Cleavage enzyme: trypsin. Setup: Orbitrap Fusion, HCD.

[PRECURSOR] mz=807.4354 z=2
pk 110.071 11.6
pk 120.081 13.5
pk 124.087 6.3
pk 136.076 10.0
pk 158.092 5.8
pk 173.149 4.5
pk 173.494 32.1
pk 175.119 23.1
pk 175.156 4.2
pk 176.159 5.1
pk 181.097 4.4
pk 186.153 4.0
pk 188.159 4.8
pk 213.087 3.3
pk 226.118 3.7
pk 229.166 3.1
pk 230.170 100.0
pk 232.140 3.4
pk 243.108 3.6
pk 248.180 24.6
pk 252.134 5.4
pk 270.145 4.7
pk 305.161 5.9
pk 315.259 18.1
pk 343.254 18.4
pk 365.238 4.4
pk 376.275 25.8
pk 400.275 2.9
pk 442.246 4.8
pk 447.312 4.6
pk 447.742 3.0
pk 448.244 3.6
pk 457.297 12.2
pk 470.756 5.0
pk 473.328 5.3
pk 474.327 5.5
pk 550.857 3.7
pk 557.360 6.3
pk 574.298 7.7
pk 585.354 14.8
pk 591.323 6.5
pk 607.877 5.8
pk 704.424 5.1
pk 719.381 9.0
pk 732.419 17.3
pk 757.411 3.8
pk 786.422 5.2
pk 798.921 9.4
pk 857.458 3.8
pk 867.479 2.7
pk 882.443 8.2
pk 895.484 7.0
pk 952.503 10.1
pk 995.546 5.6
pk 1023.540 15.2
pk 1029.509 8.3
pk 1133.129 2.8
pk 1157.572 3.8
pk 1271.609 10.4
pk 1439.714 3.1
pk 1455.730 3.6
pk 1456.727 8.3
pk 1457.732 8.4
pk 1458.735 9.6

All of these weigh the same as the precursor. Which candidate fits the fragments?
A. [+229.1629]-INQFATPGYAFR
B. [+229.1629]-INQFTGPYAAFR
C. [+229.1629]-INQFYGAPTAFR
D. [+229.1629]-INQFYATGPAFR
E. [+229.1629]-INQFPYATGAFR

C, i.e. [+229.1629]-INQFYGAPTAFR. b and y ions matched: 9 for A, 9 for B, 14 for C, 11 for D and 9 for E.

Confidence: secure
Annotation:
| m/z | ion |
|---|---|
| 175.119 | y1 |
| 591.323 | y5 |
| 719.381 | y7 |
| 882.443 | y8 |
| 1029.509 | y9 |
| 1157.572 | y10 |
| 1271.609 | y11 |
| 343.254 | b1 |
| 457.297 | b2 |
| 585.354 | b3 |
| 732.419 | b4 |
| 895.484 | b5 |
| 952.503 | b6 |
| 1023.540 | b7 |
| 158.092 | y1-NH3 |
| 305.161 | y2-NH3 |
| 574.298 | y5-NH3 |
| 315.259 | a1 |
| 557.360 | a3 |
| 704.424 | a4 |
| 995.546 | a7 |
| 798.921 | parent-NH3 2+ |
| 226.118 | internal GAP |
| 252.134 | internal APT-H2O |
| 270.145 | internal APT |
| 120.081 | immonium F |
| 136.076 | immonium Y |
| 230.170 | tag ion |